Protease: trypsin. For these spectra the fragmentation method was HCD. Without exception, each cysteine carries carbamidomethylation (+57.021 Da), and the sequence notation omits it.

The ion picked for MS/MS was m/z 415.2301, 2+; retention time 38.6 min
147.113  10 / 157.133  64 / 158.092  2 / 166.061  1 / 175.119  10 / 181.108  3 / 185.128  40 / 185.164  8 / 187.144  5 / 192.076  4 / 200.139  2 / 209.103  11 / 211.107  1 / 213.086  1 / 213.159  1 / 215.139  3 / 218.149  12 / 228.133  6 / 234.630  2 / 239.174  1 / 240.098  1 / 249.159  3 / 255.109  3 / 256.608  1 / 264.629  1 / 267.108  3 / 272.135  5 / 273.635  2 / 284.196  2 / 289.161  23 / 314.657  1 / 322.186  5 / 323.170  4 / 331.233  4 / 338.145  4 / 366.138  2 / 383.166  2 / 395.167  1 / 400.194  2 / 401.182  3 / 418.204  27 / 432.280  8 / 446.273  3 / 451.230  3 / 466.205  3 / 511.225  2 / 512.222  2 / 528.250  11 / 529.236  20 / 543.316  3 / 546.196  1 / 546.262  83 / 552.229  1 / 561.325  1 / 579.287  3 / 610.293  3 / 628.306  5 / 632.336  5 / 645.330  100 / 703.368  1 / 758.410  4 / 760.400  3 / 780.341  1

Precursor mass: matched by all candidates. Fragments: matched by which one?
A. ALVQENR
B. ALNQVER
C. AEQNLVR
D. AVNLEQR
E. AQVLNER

ALVQENR, listed as A.

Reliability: 99%
Annotation: 175.12 y(1); 289.16 y(2); 418.20 y(3); 546.26 y(4); 273.64 y(4) 2+; 645.33 y(5); 323.17 y(5) 2+; 758.41 y(6); 185.13 b(2); 284.20 b(3); 158.09 y(1)-NH3; 272.14 y(2)-NH3; 400.19 y(3)-H2O; 401.18 y(3)-NH3; 528.25 y(4)-H2O; 529.24 y(4)-NH3; 264.63 y(4)-H2O 2+; 628.31 y(5)-NH3; 314.66 y(5)-NH3 2+; 157.13 a(2); 185.16 internal-LV-CO; 200.14 internal-VQ-CO; 213.16 internal-LV; 228.13 internal-VQ